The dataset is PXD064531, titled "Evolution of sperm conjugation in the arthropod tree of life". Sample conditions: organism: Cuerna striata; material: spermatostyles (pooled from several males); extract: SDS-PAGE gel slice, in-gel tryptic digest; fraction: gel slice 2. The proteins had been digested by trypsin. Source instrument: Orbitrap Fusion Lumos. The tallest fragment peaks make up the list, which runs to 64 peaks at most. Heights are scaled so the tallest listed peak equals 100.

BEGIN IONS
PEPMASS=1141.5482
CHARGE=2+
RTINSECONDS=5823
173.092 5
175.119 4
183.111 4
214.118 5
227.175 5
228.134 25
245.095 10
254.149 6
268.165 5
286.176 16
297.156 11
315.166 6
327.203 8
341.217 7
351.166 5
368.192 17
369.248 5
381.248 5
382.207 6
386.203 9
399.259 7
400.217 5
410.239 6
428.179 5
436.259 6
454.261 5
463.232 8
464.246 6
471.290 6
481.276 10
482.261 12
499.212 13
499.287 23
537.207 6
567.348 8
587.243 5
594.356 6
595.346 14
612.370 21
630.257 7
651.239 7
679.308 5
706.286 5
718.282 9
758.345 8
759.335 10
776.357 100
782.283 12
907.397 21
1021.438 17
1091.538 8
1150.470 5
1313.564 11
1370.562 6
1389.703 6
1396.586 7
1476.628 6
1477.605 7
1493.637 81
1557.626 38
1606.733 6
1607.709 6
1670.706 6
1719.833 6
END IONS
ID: INVTALLPM[Oxidation]YENMPSENAMK - near certain
Error: +1.1 ppm
Explained intensity: 78%
Cleavages seen: 12 of 19
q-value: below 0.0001
Protein: Cytosol aminopeptidase (g.14109, A0A1B6FE83)
Precursor neutral mass: 2281.082 Da
Stretches of unproven order: I1-N2, T4-A5, P8-M9, S15-E16, N17-K20
Peak identities:
173.092	int TA
214.118	int NV
227.175	int LL
228.134	b2
245.095	int PM[Oxidation]
268.165	int TAL-H2O
286.176	int TAL
297.156	int NVT-H2O
315.166	int NVT
327.203	b3
386.203	int NVTA
399.259	int TALL
410.239	b4-H2O
428.179	int PSEN
463.232	y4
471.290	a5
481.276	b5-H2O
482.261	b5-NH3
499.212	int PSENA
499.287	b5
594.356	b6-H2O
595.346	b6-NH3
612.370	b6
630.257	int PSENAM
651.239	int PM[Oxidation]YEN
679.308	y6
758.345	y7-H2O
759.335	y7-NH3
776.357	y7
782.283	int PM[Oxidation]YENM
907.397	y8
1021.438	y9
1150.470	y10
1313.564	y11
1396.586	y12-CH4SO
1493.637	y13-CH4SO
1557.626	y13
1670.706	y14